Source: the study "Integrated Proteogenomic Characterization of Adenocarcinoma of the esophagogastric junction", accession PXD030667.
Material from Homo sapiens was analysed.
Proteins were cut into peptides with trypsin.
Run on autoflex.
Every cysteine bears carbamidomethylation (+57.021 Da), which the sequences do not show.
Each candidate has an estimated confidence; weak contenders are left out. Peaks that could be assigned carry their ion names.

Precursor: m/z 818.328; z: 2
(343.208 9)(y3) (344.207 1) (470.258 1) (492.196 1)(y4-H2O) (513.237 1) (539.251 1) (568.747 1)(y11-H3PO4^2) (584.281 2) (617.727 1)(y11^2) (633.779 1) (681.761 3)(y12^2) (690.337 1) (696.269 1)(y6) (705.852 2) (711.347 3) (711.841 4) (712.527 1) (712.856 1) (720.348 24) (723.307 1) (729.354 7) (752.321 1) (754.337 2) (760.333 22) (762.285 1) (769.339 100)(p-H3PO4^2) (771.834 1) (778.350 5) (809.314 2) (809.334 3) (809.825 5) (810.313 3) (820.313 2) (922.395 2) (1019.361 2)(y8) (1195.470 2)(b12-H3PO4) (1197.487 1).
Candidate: SSVQGASS(ph)REGS(ph)PAR (confidence 0.65); SSVQGAS(ph)SREGS(ph)PAR (confidence 0.25)
The fragments leave the site open.
Protein's organism: Homo sapiens
Observed mass: 1634.641 Da